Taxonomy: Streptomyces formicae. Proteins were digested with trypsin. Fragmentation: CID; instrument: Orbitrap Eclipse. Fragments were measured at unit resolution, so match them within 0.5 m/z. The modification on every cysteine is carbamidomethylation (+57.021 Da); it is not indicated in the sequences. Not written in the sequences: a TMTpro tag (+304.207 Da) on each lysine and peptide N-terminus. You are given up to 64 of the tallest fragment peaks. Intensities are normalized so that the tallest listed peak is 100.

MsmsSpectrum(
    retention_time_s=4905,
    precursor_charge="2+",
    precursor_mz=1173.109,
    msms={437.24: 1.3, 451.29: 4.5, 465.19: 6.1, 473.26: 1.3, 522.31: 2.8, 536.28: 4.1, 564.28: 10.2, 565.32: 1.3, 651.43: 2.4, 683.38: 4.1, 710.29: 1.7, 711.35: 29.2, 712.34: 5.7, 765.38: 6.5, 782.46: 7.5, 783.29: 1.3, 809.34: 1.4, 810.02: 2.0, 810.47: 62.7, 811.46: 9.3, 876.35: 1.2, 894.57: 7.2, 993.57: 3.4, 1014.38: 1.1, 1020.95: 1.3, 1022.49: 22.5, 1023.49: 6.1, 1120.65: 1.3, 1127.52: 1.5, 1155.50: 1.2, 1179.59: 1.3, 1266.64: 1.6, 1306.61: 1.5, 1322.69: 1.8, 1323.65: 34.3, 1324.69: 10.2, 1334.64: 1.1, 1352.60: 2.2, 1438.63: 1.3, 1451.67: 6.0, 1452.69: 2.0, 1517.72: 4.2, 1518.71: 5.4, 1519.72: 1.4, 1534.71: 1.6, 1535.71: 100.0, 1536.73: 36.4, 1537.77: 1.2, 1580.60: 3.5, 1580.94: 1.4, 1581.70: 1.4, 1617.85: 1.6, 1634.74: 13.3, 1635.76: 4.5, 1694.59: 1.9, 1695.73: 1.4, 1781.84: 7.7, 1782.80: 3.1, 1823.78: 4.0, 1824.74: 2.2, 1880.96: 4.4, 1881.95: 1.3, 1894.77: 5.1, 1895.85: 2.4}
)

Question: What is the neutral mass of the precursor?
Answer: Take the m/z, subtract 1.00728, multiply what remains by 2, and you get 2344.203 Da.

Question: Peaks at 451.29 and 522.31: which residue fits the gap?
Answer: It works out to 71.02, which fits alanine (A) (residue mass 71.04).

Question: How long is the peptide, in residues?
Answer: 15 residues.

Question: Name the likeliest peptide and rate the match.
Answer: CVFVPDGSWVENEAK, secure, 99%

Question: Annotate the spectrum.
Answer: a1 = 437.24; y1 = 451.29; b1 = 465.19; y2 = 522.31; a2 = 536.28; b2 = 564.28; b2+i = 565.32; y3 = 651.43; a3 = 683.38; b3 = 711.35; b3+i = 712.34; y4 = 765.38; a4 = 782.46; b4 = 810.47; b4+i = 811.46; y5 = 894.57; y6 = 993.57; b6 = 1022.49; b6+i = 1023.49; y9 = 1323.65; y9+i = 1324.69; b9-H2O = 1334.64; b9 = 1352.60; b10 = 1451.67; b10+i = 1452.69; y11-H2O = 1517.72; y11-NH3 = 1518.71; y11-NH3+i = 1519.72; y11 = 1535.71; y11+i = 1536.73; b11 = 1580.60; y12 = 1634.74; y12+i = 1635.76; y13 = 1781.84; y13+i = 1782.80; b13 = 1823.78; b13+i = 1824.74; y14 = 1880.96; y14+i = 1881.95; b14 = 1894.77; b14+i = 1895.85

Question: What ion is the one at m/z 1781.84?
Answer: m/z 1781.84 is y13: the last 13 residues (FVPDGSWVENEAK), charge 1+.

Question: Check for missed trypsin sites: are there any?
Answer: No site was missed.